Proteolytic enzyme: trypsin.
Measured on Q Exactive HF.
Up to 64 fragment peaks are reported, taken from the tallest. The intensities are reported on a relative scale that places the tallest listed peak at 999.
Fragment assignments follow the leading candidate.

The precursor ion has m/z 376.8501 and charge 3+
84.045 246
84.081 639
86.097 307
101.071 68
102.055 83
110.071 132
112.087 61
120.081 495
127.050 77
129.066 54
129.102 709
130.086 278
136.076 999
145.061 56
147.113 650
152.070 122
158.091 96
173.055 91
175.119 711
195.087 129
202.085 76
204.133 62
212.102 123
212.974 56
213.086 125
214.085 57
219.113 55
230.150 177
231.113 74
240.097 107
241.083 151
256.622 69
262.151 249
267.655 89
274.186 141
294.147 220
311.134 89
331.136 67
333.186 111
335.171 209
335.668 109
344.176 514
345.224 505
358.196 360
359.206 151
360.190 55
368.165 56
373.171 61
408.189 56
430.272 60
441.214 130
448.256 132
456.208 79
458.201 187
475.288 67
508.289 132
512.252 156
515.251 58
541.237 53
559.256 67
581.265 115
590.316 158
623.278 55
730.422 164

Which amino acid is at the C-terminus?
Residue: arginine (R).

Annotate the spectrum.
175.119 y1 | 274.186 y2 | 345.224 y3 | 508.289 y4 | 373.171 b3 | 311.134 b5^2 | 158.091 y1-NH3 | 456.208 b4-CH4SO | 230.150 a2 | 84.045 Imm-E-H2O | 84.081 Imm-K-NH3 | 102.055 Imm-E | 112.087 Imm-R-NH3 | 136.076 Imm-Y

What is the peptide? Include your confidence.
KEDM[Oxidation]TYAVR
Assignment confidence: very strong, 99%

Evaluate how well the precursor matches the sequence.
Calculated m/z 376.8500 implies an error of +0.3 ppm.

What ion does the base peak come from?
For m/z 136.076, the assignment is Imm-Y: the immonium ion of tyrosine.

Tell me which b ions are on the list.
b3 and b5.

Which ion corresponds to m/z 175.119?
The peak at m/z 175.119 belongs to y1, i.e. the last residue (R), charge 1+.